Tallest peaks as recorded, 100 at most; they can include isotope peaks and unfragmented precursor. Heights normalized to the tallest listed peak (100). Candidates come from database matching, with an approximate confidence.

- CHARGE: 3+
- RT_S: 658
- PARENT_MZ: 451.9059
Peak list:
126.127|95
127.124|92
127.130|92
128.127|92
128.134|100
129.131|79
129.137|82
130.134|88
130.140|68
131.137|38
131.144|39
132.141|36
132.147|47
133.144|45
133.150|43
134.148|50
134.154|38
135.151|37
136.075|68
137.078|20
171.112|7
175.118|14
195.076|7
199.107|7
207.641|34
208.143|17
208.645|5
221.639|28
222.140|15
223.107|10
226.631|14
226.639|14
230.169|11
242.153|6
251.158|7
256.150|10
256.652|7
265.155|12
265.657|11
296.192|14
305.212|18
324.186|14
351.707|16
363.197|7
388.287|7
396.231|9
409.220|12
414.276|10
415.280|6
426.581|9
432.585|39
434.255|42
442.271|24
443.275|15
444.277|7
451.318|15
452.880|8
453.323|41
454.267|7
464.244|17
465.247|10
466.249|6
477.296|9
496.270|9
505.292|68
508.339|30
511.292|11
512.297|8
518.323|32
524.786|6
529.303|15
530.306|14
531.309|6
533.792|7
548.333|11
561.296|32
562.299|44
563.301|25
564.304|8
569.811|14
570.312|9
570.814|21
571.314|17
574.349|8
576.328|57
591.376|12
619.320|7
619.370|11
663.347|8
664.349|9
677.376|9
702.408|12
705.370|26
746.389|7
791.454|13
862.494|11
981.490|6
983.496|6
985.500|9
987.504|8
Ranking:
* [+304.2071]-HSYTPTTSR (99%)
Modifications: a TMTpro tag on the N-terminus; Elemental formula: C52[13C]7H93N15[15N]2O19; Theoretical neutral mass: 1352.7009 Da; Error: -3.7 ppm; Cleavages seen: 6 of 8; Protein match: Actin-binding LIM protein 1 (Ablim1, Q8K4G5); Residues: 508-516; Observed mass: 1352.696 Da; Stretches of unproven order: Y3-T4, T7-S8
Peak labels:
* 128.134 = tag reporter
* 126.127 = tag reporter
* 127.130 = tag reporter
* 128.127 = tag reporter
* 127.124 = tag reporter
* 130.134 = tag reporter
* 129.137 = tag reporter
* 129.131 = tag reporter
* 130.140 = tag reporter
* 136.075 = Imm-Y
* 134.148 = tag reporter
* 132.147 = tag reporter
* 133.144 = tag reporter
* 133.150 = tag reporter
* 131.144 = tag reporter
* 134.154 = tag reporter
* 131.137 = tag reporter
* 135.151 = tag reporter
* 132.141 = tag reporter
* 561.296 = y5
* 221.639 = b1 2+
* 442.271 = b1
* 137.078 = Imm-Y isotope
* 305.212 = cleaved tag
* 464.244 = y4
* 443.275 = b1 isotope
* 529.303 = b2
* 222.140 = b1 2+ isotope
* 175.118 = y1
* 265.155 = b2 2+
* 511.292 = b2-H2O
* 414.276 = a1
* 465.247 = y4 isotope
* 256.150 = b2-H2O 2+
* 444.277 = b1 2nd isotope
* 363.197 = y3
* 415.280 = a1 isotope
* 466.249 = y4 2nd isotope

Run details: Organism of origin: Mus musculus. Conditions of this sample: run type: fraction series; material: soleus muscle; fraction: 54. Digestion of the proteins employed trypsin. For these measurements the instrument was Orbitrap Exploris 480 and fragmentation was done by HCD.